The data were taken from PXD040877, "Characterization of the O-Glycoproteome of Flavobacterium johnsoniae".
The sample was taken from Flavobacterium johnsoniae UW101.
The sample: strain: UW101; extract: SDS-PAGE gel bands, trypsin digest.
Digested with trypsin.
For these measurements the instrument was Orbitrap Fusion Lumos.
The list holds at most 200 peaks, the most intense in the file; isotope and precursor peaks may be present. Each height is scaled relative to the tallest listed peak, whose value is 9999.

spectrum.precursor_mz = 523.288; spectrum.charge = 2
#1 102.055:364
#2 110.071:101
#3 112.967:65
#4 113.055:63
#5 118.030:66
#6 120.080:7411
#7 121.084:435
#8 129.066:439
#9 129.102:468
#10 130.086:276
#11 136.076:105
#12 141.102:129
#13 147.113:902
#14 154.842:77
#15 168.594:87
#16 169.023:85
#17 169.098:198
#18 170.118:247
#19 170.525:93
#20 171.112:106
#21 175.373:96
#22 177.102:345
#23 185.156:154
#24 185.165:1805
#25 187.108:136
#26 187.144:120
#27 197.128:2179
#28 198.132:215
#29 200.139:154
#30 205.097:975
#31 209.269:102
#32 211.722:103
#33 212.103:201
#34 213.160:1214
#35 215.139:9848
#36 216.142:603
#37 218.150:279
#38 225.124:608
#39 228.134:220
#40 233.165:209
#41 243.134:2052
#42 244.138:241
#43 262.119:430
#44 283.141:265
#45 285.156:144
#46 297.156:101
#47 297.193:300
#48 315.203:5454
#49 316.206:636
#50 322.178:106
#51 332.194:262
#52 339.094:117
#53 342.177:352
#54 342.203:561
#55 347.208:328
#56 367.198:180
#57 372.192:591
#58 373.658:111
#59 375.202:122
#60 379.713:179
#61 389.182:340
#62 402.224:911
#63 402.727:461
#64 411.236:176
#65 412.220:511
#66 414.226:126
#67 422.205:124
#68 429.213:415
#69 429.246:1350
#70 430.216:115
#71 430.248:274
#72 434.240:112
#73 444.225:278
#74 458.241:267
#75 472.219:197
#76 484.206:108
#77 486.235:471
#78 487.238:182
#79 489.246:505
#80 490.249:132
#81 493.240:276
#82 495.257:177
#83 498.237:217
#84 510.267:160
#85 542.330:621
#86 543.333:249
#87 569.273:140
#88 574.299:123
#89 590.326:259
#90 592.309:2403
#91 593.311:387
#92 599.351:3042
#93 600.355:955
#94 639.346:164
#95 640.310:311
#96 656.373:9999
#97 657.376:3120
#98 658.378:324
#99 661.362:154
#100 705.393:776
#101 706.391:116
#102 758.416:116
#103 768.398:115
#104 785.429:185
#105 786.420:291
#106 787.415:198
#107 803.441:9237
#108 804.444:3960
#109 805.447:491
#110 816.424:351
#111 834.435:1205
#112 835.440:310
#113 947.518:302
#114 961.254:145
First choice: EIFGGLNPAK
Confidence in the match: very high, 99%
Modifications: none; Chemical formula: C48H76N12O14; Calculated monoisotopic mass: 1044.5604 Da; Intensity explained: 78%; Cleavages seen: 8 of 9; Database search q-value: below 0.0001; Protein: GTP cyclohydrolase 1 (folE, A5FHM7)
What each peak is: 102.06 (a1) | 120.08 (immonium F) | 121.08 (immonium F M+1) | 129.10 (y1-H2O) | 130.09 (y1-NH3) | 141.10 (internal-PA-CO) | 147.11 (y1) | 169.10 (internal-PA) | 171.11 (internal-GL) | 177.10 (internal-FG-CO) | 200.14 (y2-H2O) | 205.10 (internal-FG) | 212.10 (internal-NP) | 215.14 (a2) | 216.14 (a2 M+1) | 218.15 (y2) | 225.12 (b2-H2O) | 228.13 (internal-LN) | 243.13 (b2) | 244.14 (b2 M+1) | 262.12 (internal-FGG) | 283.14 (internal-NPA) | 285.16 (internal-GLN) | 297.19 (y3-H2O) | 315.20 (y3) | 316.21 (y3 M+1) | 342.18 (internal-GGLN) | 372.19 (b3-H2O) | 375.20 (internal-IFGG) | 402.22 (y8++) | 402.73 (y8++ M+1) | 411.24 (y4-H2O) | 412.22 (y4-NH3) | 429.21 (b4-H2O) | 429.25 (y4) | 430.22 (b4-H2O M+1) | 430.25 (y4 M+1) | 486.24 (b5-H2O) | 487.24 (b5-H2O M+1) | 542.33 (y5) | 543.33 (y5 M+1) | 599.35 (y6) | 600.36 (y6 M+1) | 639.35 (y7-NH3) | 656.37 (y7) | 657.38 (y7 M+1) | 658.38 (y7 M+2) | 786.42 (y8-NH3) | 803.44 (y8) | 804.44 (y8 M+1) | 805.45 (y8 M+2)